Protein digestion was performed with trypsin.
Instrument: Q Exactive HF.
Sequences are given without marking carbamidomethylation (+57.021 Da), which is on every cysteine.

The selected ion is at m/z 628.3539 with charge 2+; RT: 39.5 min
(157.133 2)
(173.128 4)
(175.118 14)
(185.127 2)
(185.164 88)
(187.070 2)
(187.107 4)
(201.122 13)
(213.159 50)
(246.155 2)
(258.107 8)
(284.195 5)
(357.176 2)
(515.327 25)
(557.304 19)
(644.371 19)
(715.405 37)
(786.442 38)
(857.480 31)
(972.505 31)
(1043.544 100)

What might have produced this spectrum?
VIADAAAEGLVAR (secure)

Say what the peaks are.
1043.544	y11
185.164	a2
213.159	b2
786.442	y8
715.405	y7
972.505	y10
857.480	y9
515.327	y5
644.371	y6
175.118	y1
258.107	internal-ADA
284.195	b3
185.127	internal-IA
157.133	internal-IA-CO
246.155	y2
187.070	internal-AD

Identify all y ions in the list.
y1, y2, y5, y6, y7, y8, y9, y10 and y11.